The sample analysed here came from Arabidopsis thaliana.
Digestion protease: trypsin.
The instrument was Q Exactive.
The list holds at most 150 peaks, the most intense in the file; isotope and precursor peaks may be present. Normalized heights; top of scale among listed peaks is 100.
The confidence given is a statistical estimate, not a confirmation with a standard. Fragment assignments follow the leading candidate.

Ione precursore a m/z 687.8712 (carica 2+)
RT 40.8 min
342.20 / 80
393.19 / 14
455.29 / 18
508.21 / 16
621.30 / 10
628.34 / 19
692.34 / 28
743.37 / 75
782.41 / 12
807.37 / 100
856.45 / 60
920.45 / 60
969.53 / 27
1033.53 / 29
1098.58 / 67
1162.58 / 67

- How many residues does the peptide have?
  The peptide is 12 residues long.

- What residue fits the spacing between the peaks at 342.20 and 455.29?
  The gap equals 113.09 and corresponds to leucine or isoleucine (L/I), which has a residue mass of 113.08.

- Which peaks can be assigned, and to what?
  y3 = 393.19 | y4 = 508.21 | y5 = 621.30 | y6 = 692.34 | y7 = 807.37 | y8 = 920.45 | y9 = 1033.53 | y10 = 1162.58 | b3 = 342.20 | b4 = 455.29 | y6-CH4SO = 628.34 | y7-CH4SO = 743.37 | y8-CH4SO = 856.45 | y9-CH4SO = 969.53 | y10-CH4SO = 1098.58

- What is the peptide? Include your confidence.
  IVELIDALDAM[+15.9949]R
ID confidence: 99%

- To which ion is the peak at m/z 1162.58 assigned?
  At m/z 1162.58: y10, corresponding to the last 10 residues (ELIDALDAMR), charge 1+.